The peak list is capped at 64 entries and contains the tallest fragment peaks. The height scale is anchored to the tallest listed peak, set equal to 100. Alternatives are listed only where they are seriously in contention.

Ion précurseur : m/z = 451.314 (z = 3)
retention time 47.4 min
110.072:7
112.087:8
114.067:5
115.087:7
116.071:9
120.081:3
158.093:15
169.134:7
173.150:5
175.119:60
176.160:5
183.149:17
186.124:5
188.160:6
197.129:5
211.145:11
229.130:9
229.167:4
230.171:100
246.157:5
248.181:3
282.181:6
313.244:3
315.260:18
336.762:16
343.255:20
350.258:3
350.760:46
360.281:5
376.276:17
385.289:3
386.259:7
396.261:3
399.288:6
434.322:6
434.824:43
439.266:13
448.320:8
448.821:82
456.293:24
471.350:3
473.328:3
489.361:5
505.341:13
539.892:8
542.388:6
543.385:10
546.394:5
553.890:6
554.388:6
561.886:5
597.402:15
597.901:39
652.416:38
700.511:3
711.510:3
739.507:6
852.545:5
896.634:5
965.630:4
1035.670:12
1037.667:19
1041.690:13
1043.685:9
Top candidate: (+229.16)-LK(+229.16)PVPIAR (prob. 99%)
Formula: C58[13C]8H116N14[15N]2O13 | Calculated mass: 1350.9117 Da | Explained intensity: 60% | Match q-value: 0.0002 | From protein: Macrophage-capping protein (Capg, P24452) | Position in protein: 29-36 | Precursor neutral mass: 1350.920 Da | Order taken from the database: P5-I6
Annotated peaks: 175.119 [y1+], 246.157 [y2+], 456.293 [y4+], 652.416 [y6+], 505.341 [y7++], 343.255 [b1+], 700.511 [b2+], 350.760 [b2++], 399.288 [b3++], 896.634 [b4+], 448.821 [b4++], 553.890 [b6++], 158.093 [y1-NH3+], 229.130 [y2-NH3+], 439.266 [y4-NH3+], 315.260 [a1+], 169.134 [PV-CO internal], 183.149 [PI-CO internal], 197.129 [PV internal], 211.145 [PI internal], 282.181 [PIA internal], 554.388 [K(+229.16)PV internal], 112.087 [immonium R-NH3], 230.171 [intact tag]

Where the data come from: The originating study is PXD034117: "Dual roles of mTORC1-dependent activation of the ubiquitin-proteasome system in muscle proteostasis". Source species: Mus musculus. Gastrocnemius or tibialis anterior lysed in SDC, trypsin digested, TMT 10-plex labeled, high-pH fractionated into 12 fractions; nanoLC (EASY-nLC 1000, C18, 90 min gradient) on Q Exactive HF, HCD. Conditions of this sample: material: skeletal muscle. Digestion of the proteins employed trypsin. These spectra were measured on Q Exactive HF.